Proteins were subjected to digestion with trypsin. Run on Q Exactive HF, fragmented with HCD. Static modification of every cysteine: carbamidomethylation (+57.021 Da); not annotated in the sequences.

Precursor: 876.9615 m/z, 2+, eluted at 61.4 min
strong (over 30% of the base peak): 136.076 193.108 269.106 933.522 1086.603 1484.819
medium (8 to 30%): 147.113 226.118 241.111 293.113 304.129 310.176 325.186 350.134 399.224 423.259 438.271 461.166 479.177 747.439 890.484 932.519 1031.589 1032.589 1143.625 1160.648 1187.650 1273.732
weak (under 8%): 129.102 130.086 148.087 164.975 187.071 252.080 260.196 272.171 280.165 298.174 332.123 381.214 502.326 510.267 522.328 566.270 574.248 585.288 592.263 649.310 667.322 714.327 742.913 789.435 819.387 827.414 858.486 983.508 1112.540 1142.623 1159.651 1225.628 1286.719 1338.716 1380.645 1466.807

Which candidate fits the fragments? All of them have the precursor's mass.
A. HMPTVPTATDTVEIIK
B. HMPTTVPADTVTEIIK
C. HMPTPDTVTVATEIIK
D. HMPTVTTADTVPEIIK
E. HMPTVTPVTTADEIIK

(E)
Matches (b and y ions) = 10 for A, 10 for B, 8 for C, 12 for D and 14 for E.

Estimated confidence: 0.99
Peaks accounted for:
y1 147.113
y2 260.196
y4 502.326
y7 789.435
y8 890.484
y10 1086.603
y11 1187.650
y12 1286.719
y14 1484.819
y14(2+) 742.913
b2 269.106
b5 566.270
b6 667.322
b13 1380.645
y1-H2O 129.102
y1-NH3 130.086
y14-H2O 1466.807
b6-H2O 649.310
a2 241.111
internal AD 187.071
internal PTV-H2O 280.165
internal PTV 298.174
internal PTVT 399.224
internal PVTTAD 585.288